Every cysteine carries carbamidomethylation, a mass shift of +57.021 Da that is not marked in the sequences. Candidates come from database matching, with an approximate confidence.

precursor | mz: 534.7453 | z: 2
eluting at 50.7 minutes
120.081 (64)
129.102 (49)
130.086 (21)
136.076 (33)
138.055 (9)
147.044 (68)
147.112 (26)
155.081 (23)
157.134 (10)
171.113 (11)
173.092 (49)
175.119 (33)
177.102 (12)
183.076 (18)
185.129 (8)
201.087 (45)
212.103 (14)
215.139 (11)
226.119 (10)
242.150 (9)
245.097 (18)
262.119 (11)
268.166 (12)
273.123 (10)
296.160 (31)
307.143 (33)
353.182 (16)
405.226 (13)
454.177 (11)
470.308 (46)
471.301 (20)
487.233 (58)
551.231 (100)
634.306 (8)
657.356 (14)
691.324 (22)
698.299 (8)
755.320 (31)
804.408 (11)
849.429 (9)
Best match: EALGFPM(ox)CK
Confidence: 99%
Modified residues: oxidation on M7
Share of listed intensity explained: 65%
Bonds covered: 7 of 8
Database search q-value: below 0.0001
Taxon: Cupriavidus metallidurans
Order not shown by the fragments: E1-A2
Annotation: 120.081 is Imm-F, 129.102 is y1-H2O, 130.086 is y1-NH3, 147.112 is y1, 157.134 is internal AL-CO, 171.113 is internal LG, 173.092 is a2, 183.076 is b2-H2O, 185.129 is internal AL, 201.087 is b2, 242.150 is internal ALG, 245.097 is internal PM(ox), 296.160 is b3-H2O, 307.143 is y2, 353.182 is b4-H2O, 454.177 is y3, 487.233 is y4-CH4SO, 551.231 is y4, 691.324 is y6-CH4SO, 698.299 is y5, 755.320 is y6, 804.408 is y7-CH4SO

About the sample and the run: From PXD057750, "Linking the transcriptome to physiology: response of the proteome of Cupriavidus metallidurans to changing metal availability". Sample: Cupriavidus metallidurans CH34. Recorded for this sample: medium: Tris-buffered mineral salt medium with sodium gluconate. Proteins were digested with trypsin. MS2 spectra: HCD, acquired on Orbitrap Exploris 480.